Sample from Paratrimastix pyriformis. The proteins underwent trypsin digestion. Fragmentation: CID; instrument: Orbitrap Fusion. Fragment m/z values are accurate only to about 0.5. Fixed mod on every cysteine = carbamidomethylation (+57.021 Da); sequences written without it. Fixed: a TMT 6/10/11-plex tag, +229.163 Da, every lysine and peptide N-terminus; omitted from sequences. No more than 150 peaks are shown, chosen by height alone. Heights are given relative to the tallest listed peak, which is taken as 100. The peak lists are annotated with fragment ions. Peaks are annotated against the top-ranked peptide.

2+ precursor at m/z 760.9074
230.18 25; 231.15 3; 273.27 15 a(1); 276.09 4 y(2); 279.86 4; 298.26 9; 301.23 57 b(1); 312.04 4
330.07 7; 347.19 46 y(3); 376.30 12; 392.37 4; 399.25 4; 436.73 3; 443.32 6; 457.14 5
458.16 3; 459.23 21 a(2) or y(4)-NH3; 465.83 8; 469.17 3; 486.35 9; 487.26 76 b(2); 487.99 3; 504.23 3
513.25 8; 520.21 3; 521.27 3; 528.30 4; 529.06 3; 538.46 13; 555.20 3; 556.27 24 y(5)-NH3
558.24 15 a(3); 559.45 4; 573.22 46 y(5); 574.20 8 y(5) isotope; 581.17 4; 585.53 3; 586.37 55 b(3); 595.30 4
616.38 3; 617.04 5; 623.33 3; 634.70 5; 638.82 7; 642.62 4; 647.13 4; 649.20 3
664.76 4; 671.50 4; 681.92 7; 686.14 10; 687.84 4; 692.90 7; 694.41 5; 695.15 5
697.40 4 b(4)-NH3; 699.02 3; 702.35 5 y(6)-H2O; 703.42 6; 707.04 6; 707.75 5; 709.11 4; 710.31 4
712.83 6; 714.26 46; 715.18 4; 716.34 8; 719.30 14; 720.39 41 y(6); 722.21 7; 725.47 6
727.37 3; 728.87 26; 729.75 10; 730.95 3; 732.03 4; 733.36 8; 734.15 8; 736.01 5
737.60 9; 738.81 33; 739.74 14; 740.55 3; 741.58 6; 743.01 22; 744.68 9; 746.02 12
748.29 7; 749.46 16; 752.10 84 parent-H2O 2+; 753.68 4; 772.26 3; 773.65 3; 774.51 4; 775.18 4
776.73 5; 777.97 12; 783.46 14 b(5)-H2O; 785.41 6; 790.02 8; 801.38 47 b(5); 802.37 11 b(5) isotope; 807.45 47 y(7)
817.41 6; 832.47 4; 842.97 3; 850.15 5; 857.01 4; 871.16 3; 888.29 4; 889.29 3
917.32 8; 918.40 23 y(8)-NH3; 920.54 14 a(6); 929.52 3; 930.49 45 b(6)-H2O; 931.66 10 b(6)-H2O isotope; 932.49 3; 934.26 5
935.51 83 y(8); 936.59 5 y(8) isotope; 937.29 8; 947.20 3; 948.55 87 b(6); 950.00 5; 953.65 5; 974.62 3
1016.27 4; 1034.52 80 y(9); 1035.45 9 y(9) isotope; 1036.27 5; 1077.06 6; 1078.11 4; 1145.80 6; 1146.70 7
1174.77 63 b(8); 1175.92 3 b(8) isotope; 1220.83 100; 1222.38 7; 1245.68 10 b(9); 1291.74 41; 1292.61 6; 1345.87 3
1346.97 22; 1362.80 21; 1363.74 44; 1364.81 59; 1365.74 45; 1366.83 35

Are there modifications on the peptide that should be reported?
No modifications to list.

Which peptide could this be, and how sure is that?
AWVQSFPEATR - very strong, 99%

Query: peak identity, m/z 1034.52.
Ion: y(9). m/z: 1034.52. Corresponds to the last 9 residues (VQSFPEATR), charge 1+.

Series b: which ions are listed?
b1, b2, b3, b5, b6, b8 and b9.

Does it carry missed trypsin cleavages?
No, none.

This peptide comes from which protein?
Uncharacterized protein (PAPYR_5674, A0ABQ8UP38), residues 859 to 869.